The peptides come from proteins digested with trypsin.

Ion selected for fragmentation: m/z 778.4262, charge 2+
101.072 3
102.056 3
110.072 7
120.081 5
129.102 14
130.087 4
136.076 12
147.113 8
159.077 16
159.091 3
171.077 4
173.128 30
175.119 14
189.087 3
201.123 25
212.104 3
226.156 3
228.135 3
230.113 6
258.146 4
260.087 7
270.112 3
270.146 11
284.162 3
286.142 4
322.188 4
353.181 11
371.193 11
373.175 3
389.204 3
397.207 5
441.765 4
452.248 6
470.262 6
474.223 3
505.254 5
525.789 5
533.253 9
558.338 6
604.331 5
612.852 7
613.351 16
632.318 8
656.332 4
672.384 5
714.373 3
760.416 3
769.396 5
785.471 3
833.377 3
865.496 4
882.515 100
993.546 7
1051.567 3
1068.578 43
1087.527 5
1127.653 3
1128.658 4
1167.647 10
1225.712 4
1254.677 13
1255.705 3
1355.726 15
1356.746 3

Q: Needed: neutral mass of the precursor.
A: 1554.838 Da, which is the difference m/z − 1.00728 multiplied by 2.

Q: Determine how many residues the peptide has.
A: The peptide is 14 residues long.

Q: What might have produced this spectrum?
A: TVTSVE[+57.0215]PLNGNLVR [0.90]

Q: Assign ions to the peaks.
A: int(TS-H2O) = 171.077, a2 = 173.128, y1 = 175.119, int(TS) = 189.087, b2 = 201.123, int(LN) = 228.135, int(VE[+57.0215]-CO) = 258.146, b3-H2O = 284.162, int(VE[+57.0215]) = 286.142, b4-H2O = 371.193, int(SVE[+57.0215]) = 373.175, b4 = 389.204, int(E[+57.0215]PL) = 397.207, y8²⁺ = 441.765, b5-H2O = 470.262, y9-H2O²⁺ = 525.789, y5 = 558.338, b6-H2O = 656.332, y6 = 672.384, y7 = 785.471, y8-NH3 = 865.496, y8 = 882.515, y9 = 1068.578, y10 = 1167.647, y11 = 1254.677, y12 = 1355.726

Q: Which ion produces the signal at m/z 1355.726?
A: For m/z 1355.726, the assignment is y12: the last 12 residues (TSVEPLNGNLVR), charge 1+.

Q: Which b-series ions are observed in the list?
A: b2 and b4.

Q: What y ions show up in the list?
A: y1, y5, y6, y7, y8, y9, y10, y11 and y12.